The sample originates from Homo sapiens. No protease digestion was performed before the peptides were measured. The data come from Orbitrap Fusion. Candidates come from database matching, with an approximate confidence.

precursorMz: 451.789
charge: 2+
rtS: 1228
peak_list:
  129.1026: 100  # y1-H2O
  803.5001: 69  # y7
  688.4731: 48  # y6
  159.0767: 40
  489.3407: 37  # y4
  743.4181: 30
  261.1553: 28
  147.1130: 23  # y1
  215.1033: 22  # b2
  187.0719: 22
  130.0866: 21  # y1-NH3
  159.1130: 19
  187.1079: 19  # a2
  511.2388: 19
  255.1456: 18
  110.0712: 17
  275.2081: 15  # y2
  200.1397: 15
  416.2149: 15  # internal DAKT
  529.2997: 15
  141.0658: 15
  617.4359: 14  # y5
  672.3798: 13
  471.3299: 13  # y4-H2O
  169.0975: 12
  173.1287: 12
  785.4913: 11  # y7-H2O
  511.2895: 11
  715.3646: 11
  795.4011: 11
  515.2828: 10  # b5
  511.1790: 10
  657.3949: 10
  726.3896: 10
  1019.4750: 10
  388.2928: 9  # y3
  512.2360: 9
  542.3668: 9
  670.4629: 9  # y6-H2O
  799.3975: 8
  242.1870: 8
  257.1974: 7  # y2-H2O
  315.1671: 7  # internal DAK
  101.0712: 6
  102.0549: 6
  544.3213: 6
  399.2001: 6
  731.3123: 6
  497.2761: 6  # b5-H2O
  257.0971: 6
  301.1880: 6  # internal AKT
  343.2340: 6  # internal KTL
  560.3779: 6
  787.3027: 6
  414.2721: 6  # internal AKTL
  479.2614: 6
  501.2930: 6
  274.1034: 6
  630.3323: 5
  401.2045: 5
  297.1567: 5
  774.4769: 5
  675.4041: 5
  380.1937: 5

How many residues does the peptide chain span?
8 residues in total.

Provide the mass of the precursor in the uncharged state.
901.563 Da, found by subtracting 1.00728 from the m/z and multiplying the difference by 2.

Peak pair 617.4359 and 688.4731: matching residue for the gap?
The distance between the peaks is 71.0372, which fits the residue mass of alanine (A), 71.0371.

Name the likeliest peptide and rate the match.
VDAKTLKK (firm)

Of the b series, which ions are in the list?
b2 and b5.

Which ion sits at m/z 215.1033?
mz=215.1033; ion=b2; description=the first 2 residues (VD), charge 1+

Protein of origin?
X-ray repair cross-complementing protein 5 (XRCC5, P13010), residues 279 to 286.

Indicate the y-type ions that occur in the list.
y1, y2, y3, y4, y5, y6 and y7.